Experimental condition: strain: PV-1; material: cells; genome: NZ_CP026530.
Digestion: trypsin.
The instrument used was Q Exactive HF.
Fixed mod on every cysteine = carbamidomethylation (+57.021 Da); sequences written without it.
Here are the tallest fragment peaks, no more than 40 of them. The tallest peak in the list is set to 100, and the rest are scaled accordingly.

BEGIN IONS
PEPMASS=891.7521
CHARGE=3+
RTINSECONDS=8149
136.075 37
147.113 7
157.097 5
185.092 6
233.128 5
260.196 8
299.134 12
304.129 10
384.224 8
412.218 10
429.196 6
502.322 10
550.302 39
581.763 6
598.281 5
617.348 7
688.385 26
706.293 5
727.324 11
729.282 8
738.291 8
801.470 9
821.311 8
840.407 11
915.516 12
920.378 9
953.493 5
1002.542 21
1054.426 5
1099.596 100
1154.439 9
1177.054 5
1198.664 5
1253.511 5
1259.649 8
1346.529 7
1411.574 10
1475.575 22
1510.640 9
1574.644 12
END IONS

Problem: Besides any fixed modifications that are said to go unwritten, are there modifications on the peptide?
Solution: The answer is yes: oxidation on M5.

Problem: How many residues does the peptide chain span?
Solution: 23 residues.

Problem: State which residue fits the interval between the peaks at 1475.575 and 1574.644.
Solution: Observed 99.069, residue mass 99.068, matched to valine (V).

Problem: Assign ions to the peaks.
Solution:
mz,ion
136.075,Y immonium
147.113,y1
157.097,internal PS-CO
185.092,internal PS
260.196,y2
299.134,internal PSN
304.129,b3-H2O
412.218,internal PSNI
429.196,internal IADE
502.322,y4
550.302,y10++
598.281,internal PSNIAD
617.348,y5
688.385,y6
729.282,b12-H2O++
738.291,b12++
801.470,y7
915.516,y8
1002.542,y9
1054.426,b9
1099.596,y10
1198.664,y11
1346.529,b11
1411.574,b12-CH4SO
1475.575,b12
1510.640,b13-CH4SO
1574.644,b13

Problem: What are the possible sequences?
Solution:
1. GTYSM[Oxidation]VFDHYEEVPSNIADEIIK (0.99)

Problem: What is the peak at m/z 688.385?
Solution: m/z 688.385 represents y6, namely the last 6 residues (ADEIIK), charge 1+.

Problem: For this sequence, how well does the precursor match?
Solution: Calculated m/z 891.7511 implies an error of +1.1 ppm.